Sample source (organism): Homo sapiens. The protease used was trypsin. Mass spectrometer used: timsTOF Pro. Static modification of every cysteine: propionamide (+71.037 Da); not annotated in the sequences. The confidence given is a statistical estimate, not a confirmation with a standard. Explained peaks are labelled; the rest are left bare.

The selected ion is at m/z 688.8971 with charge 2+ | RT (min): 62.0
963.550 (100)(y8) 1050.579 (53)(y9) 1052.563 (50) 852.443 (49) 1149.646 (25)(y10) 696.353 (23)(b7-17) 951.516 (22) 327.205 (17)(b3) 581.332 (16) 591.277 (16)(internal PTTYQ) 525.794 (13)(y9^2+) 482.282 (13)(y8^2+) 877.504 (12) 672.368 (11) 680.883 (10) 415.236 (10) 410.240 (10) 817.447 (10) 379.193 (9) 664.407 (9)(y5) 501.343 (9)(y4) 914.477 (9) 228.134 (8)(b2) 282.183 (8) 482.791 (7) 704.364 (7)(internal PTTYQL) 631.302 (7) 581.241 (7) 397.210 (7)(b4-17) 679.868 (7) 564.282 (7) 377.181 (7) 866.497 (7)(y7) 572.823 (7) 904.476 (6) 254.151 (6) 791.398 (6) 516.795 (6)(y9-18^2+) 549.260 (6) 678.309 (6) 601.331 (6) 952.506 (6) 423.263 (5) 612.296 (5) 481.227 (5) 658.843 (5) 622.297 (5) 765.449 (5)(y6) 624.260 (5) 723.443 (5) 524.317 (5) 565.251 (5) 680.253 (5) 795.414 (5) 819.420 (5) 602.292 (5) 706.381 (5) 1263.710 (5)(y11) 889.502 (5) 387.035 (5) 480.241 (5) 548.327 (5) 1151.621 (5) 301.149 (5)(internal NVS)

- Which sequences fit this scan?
    INVSPTTYQLLK [near certain, 99%]

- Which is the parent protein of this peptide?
  Guanylate cyclase soluble subunit alpha-2 (GUCY1A2, P33402), residues 656 to 667.

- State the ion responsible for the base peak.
  The identity of the m/z 963.550 peak is y8: the last 8 residues (PTTYQLLK), charge 1+.

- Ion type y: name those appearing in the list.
  y4, y5, y6, y7, y8, y9, y10 and y11.